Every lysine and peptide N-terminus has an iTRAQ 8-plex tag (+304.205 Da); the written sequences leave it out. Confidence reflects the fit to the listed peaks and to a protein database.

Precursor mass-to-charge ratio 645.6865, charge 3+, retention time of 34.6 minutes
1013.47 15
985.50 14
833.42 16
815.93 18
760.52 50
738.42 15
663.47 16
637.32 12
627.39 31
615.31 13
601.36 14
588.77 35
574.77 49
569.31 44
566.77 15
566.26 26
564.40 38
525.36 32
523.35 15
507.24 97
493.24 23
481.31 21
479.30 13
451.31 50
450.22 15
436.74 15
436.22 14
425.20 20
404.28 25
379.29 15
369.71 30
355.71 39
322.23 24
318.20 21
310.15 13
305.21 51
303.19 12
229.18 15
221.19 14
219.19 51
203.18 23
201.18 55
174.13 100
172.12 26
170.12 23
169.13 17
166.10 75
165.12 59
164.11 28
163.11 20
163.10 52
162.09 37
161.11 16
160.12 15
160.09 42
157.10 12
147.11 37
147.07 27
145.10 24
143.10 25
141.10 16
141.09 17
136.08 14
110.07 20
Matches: not identified
Neutral mass: 1934.038 Da

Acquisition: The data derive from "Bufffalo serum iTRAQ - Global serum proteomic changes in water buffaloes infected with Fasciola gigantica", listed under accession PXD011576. Sample: Bos taurus. Experimental condition: material: serum; extract: abundant protein depletion (ProteoMiner), tryptic peptides. Proteolysis was carried out with trypsin. Peptides were fragmented with HCD and the spectra were recorded on LTQ Orbitrap.